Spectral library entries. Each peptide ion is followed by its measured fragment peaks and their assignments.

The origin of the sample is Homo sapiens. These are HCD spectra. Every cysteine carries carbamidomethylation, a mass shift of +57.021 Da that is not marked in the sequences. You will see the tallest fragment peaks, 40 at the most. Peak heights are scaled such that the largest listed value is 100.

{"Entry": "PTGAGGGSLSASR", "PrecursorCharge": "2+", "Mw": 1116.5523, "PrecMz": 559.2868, "masses": [125.059, 152.962, 159.078, 171.114, 175.120, 181.099, 199.109, 211.948, 214.942, 238.120, 256.131, 268.758, 294.954, 299.174, 333.194, 370.677, 420.222, 421.437, 533.305, 550.284, 677.364, 734.385, 791.406, 862.439, 863.449, 901.455, 919.464, 957.946, 1020.507, 1030.483, 1051.789], "heights": [3, 2, 3, 39, 5, 4, 19, 3, 3, 18, 15, 4, 5, 8, 4, 4, 6, 4, 5, 5, 18, 20, 59, 8, 8, 5, 100, 5, 43, 6, 6], "ion": ["", "", "internal TG", "a2+", "y1+", "b2-H2O+", "b2+", "", "", "b3-H2O+", "b3+", "", "", "", "y3+", "", "y4+", "", "y5+", "precursor-H2O++", "y7+", "y8+", "y9+", "y10+", "y10+ iso1", "y11-H2O+", "y11+", "", "y12+", "", ""]}
Confidence: very high